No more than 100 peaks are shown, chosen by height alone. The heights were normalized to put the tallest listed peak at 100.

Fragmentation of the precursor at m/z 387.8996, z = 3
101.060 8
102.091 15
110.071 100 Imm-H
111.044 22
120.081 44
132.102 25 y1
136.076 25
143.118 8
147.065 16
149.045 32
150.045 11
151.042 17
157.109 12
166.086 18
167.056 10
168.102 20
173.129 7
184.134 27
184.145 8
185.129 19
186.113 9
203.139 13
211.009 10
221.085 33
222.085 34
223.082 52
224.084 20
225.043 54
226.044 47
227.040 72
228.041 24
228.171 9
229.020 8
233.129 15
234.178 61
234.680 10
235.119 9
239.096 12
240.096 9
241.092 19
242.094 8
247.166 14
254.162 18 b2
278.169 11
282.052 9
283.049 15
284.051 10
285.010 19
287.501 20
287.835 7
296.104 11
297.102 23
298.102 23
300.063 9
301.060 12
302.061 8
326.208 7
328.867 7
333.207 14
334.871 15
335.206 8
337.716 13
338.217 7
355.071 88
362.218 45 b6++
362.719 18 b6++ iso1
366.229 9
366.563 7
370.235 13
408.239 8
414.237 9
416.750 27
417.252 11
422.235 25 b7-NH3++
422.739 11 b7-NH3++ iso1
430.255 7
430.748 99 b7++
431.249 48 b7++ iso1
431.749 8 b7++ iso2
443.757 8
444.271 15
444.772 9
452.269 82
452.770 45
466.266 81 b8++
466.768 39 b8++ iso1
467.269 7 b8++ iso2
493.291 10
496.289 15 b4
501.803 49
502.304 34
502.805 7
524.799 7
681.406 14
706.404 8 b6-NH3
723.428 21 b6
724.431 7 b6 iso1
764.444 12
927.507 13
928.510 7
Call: RPLEARHAVL, 0.99
Elemental formula: C51H88N18O13
Calculated monoisotopic mass: 1160.6778 Da
Precursor error: -0.7 ppm
Share of listed intensity explained: 27%
Backbone bonds with an ion: 6 of 9
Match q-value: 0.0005
Order taken from the database: R1-P2, L3-E4, A5-R6

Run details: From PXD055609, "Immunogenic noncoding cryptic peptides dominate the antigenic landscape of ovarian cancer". The specimen is from Homo sapiens. Sample details: clinical group: metastatic ovarian cancer; extract: HLA class I immunopeptidome. No protease was added before measurement. Instrument: Orbitrap Eclipse; fragmentation: HCD.